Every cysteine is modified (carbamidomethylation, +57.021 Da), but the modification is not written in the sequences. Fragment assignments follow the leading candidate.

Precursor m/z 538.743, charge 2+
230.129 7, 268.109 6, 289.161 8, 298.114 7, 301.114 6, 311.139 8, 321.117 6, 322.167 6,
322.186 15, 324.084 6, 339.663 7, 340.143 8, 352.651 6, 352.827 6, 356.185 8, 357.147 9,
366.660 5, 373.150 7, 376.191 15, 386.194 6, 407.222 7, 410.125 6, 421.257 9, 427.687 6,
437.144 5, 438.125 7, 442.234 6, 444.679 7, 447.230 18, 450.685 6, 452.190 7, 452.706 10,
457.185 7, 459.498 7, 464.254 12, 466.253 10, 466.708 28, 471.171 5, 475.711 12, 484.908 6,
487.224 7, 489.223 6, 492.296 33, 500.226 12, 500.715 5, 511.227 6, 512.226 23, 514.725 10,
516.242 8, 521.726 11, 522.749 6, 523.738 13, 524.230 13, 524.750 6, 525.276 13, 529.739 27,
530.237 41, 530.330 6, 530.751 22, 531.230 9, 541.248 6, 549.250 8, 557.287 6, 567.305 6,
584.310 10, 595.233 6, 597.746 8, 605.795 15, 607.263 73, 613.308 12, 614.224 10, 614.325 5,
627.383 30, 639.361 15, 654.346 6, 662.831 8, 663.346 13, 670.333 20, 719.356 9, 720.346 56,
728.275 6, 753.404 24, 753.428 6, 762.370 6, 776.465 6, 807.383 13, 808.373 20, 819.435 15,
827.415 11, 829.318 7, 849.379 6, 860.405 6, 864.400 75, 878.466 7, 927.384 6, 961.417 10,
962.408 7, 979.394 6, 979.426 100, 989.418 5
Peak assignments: {"289.161": "y3 +GGR", "376.191": "y4 +S", "447.230": "y5 +A", "607.263": "y6 +C", "720.346": "y7 +L", "807.383": "y8 +S", "864.400": "y9 +G", "979.426": "y10 +D", "357.147": "b4", "961.417": "y10-H2O", "962.408": "y10-NH3", "529.739": "precursor-H2O++", "530.237": "precursor-NH3++"}
Peptide matches:
- PDGSLCASGGR, confident
Molecular formula: C41H69N15O17S
Calculated monoisotopic mass: 1075.4717 Da
Backbone bonds with an ion: 8 of 10
Observed mass: 1075.471 Da
Peptide ends: one end was not made by the enzyme
Residues the ladder does not order: G9-R11

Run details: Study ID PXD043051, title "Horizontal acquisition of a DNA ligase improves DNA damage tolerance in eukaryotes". Sample species: Adineta vaga. Experimental condition: material: whole animal soluble protein extract. Proteolysis was carried out with trypsin. The instrument in this experiment was timsTOF Pro.